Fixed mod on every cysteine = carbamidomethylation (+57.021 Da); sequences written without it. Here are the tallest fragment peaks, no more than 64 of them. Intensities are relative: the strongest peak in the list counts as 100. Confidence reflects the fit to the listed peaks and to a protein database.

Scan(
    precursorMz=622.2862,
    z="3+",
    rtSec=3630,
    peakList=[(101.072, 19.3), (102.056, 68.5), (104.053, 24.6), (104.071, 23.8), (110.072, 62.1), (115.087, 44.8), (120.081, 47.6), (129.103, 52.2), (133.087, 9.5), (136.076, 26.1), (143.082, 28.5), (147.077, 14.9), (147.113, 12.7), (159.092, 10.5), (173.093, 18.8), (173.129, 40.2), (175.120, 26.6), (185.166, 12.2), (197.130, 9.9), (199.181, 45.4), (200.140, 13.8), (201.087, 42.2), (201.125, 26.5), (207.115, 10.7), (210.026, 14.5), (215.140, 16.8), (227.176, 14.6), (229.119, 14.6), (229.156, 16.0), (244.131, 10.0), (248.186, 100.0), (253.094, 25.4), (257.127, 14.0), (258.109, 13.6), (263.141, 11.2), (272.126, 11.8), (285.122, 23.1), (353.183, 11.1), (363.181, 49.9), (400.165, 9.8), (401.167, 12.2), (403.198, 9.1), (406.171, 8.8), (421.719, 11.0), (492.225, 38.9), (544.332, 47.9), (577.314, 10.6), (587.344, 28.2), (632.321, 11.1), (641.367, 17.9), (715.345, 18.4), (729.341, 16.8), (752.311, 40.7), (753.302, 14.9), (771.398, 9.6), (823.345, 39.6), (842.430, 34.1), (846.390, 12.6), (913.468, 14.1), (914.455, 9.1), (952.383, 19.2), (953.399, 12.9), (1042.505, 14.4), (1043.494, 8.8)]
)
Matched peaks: 102.056 (imm E) | 104.053 (imm M) | 115.087 (a2) | 143.082 (b2) | 175.120 (y1) | 244.131 (a3) | 272.126 (b3) | 363.181 (y3) | 401.167 (b4) | 421.719 (b8^2) | 492.225 (y4) | 729.341 (b7) | 752.311 (y6) | 823.345 (y7) | 842.430 (b8) | 913.468 (b9) | 952.383 (y8) | 1042.505 (b10)
Likeliest peptide: AAEEKAELAEAEMEGMR, probability 0.99
PTMs: none
Theoretical neutral mass: 1863.8343 Da
Explained intensity: 34%

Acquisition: Sampled organism(s): Marchantia polymorpha. Enzyme used for proteolysis: trypsin. Spectra were recorded on Q Exactive using HCD fragmentation.